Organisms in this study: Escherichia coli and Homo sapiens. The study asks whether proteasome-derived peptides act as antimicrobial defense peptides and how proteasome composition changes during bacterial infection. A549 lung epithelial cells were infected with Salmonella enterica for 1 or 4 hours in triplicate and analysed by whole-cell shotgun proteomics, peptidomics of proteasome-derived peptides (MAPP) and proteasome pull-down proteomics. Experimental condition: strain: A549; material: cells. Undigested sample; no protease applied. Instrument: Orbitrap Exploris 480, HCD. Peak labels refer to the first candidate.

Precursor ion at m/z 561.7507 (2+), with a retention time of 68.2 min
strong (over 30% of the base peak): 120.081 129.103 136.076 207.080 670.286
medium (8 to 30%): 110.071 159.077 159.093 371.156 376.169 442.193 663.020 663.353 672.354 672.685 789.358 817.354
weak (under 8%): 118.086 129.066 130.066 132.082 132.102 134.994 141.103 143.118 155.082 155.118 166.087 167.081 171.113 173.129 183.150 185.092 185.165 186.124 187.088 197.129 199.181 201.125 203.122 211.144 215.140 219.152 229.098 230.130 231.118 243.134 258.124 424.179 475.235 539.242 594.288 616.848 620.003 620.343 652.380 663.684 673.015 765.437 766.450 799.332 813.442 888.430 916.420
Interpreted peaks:
ion	m/z
y2	207.080
b2	185.092
b4	371.156
b5	442.193
b6	539.242
b7	670.286
b8	817.354
b9	916.420
b2-H2O	167.081
b5-H2O	424.179
a8	789.358
a9	888.430
internal PMF	376.169
internal PMFV	475.235
Imm-F	120.081
Peptide call: PSADAPMFVMG (confidence 0.99)
Modifications: none
Formula: C49H75N11O15S2
Precursor error: -1.5 ppm
Share of listed intensity explained: 41%
From protein: Glyceraldehyde-3-phosphate dehydrogenase (GAPDH, P04406)
Taxon: Homo sapiens